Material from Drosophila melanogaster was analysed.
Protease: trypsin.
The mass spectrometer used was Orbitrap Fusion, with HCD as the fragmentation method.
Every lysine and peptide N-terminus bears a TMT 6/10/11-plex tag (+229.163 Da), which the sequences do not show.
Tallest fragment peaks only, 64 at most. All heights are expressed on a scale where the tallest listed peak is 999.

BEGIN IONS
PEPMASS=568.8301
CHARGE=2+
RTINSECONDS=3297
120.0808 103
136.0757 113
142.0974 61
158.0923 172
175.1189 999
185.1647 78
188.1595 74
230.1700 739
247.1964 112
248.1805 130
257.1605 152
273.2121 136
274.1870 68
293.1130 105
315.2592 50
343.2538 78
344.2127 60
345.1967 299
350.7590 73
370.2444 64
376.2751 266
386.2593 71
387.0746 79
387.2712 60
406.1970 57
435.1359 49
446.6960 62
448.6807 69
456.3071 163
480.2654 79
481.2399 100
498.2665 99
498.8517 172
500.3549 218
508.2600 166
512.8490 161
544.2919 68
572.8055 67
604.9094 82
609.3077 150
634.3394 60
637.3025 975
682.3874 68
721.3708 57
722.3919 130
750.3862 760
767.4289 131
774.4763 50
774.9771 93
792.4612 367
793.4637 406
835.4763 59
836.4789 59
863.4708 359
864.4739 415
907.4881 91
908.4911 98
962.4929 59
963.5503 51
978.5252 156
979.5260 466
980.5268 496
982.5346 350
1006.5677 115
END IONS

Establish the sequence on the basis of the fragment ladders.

The precursor at m/z 568.8301, charge 2+, has a neutral mass of 1135.646 Da.

From the C-terminus, the y series, with water plus one proton (19.018) as its origin:
y1 175.1189: +156.1011 = R
y2 274.1870: +99.0681 = V
y3 387.2712: +113.0842 = L/I
y4 500.3549: +113.0837 = L/I
y6 792.4612: +292.1063 = tentatively E + Y, order unknown
MH+ - last y ion: 344.19 = D with the terminal +229.16

b ions, from the N-terminus, starting at a proton (1.007):
b1 345.1967: +344.1894 = D with the terminal +229.16
b2 508.2600: +163.0633 = Y
b3 637.3025: +129.0425 = E
b4 750.3862: +113.0837 = L/I
b5 863.4708: +113.0846 = L/I
Delta mass, final b ion to full peptide (MH+ minus water): 255.17 = tentatively R + V, order unknown

The peptide that matches is DYEILVR, with a calculated mass of 1135.644 Da. The mass differences alone cannot distinguish L from I.

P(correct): 99%
Fragment matches:
* 136.0757 = Imm-Y
* 158.0923 = y1-17
* 175.1189 = y1
* 230.1700 = whole tag
* 257.1605 = y2-17
* 274.1870 = y2
* 293.1130 = YE internal
* 345.1967 = b1
* 370.2444 = y3-17
* 387.2712 = y3
* 406.1970 = YEI internal
* 480.2654 = a2
* 500.3549 = y4
* 508.2600 = b2
* 609.3077 = a3
* 637.3025 = b3
* 722.3919 = a4
* 750.3862 = b4
* 792.4612 = y6
* 835.4763 = a5
* 836.4789 = a5+i
* 863.4708 = b5